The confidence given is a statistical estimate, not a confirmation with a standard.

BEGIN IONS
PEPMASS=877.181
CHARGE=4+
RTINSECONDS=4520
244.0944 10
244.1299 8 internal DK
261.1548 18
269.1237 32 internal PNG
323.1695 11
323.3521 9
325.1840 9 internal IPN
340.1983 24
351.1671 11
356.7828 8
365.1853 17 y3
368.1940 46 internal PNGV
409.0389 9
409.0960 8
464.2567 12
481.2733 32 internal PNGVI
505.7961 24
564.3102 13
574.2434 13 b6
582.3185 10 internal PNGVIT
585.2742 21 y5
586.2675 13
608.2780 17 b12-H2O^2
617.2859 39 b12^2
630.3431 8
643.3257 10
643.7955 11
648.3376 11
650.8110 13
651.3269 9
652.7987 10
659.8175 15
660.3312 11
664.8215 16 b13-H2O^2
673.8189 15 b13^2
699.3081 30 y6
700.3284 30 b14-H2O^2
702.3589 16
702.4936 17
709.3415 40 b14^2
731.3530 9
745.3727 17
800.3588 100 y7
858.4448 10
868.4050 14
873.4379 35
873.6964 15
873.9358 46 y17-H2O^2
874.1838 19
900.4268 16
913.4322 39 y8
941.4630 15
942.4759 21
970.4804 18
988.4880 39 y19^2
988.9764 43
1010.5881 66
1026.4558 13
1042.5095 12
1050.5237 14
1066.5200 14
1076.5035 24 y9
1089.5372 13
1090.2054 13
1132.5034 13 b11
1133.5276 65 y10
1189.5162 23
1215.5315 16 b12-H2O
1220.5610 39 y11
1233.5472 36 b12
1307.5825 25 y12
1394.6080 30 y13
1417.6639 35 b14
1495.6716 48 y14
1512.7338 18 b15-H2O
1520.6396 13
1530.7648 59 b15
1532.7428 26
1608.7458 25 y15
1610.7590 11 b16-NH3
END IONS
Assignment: SGETQAVDKTDTIAIPNGVITSSSGYITNGYMSK
Reliability: high
Modifications: none | Theoretical neutral mass: 3504.6930 Da | Share of listed intensity explained: 59% | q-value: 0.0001 | Protein's organism: Mus musculus | Precursor neutral mass: 3504.695 Da

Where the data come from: This one is from Mus musculus. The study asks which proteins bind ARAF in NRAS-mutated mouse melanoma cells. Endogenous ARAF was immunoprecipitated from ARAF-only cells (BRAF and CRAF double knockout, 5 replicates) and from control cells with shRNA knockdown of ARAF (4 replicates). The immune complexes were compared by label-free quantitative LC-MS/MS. Experimental condition: strain: NRAS-mutated mouse melanoma cells; material: cultured melanoma cells; medium: HAM F-12 with 10% fetal bovine serum; extract: anti-ARAF immunoprecipitation, on-bead tryptic digest. The proteins were cleaved with trypsin. The spectra come from Q Exactive HF-X, and fragmentation was by HCD.